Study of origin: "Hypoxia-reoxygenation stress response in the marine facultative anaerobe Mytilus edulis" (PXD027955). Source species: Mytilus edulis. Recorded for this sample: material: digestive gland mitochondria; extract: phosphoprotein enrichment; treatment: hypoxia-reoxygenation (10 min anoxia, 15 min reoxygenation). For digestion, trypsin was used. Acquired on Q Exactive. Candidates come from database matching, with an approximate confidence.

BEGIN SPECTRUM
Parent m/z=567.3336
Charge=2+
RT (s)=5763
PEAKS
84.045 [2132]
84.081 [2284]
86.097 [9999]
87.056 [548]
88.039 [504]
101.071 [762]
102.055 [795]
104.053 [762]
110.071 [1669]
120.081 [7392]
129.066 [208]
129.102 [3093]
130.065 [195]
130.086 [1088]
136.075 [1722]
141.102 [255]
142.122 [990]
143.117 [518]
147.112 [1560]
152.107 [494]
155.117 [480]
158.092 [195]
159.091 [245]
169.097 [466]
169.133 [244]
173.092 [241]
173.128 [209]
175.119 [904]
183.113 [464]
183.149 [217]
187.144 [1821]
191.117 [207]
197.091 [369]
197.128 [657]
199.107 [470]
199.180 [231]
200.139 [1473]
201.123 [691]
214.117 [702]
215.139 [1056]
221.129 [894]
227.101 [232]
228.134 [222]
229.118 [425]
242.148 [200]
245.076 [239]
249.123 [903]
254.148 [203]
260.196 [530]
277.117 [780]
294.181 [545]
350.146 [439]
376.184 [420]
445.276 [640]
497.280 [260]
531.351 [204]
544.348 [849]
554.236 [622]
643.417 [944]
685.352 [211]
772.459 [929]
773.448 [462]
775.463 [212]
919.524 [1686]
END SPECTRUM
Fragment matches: 147.112 -> y1 +K, 445.276 -> y4 +NLA, 544.348 -> y5 +V, 643.417 -> y6 +V, 772.459 -> y7 +E, 919.524 -> y8 +F, 215.139 -> b2 +LT, 129.102 -> y1-H2O, 130.086 -> y1-NH3, 200.139 -> y2-H2O, 201.123 -> y2-NH3, 197.128 -> b2-H2O, 187.144 -> a2, 214.117 -> internal-VN, 221.129 -> internal-TF-CO, 228.134 -> internal-NL, 229.118 -> internal-EV, 249.123 -> internal-TF, 277.117 -> internal-FE, 376.184 -> internal-FEV, 84.045 -> immonium E-H2O, 84.081 -> immonium K-NH3, 86.097 -> immonium L/I, 87.056 -> immonium N, 102.055 -> immonium E, 120.081 -> immonium F
Possible identities:
  LTFEVVNLAK - 0.99
Modified residues: none
Molecular formula: C53H88N12O15
Theoretical neutral mass: 1132.6492 Da
Precursor mass error: +3.0 ppm
Bonds covered: 6 of 9
Order not shown by the fragments: L1-T2, N7-A9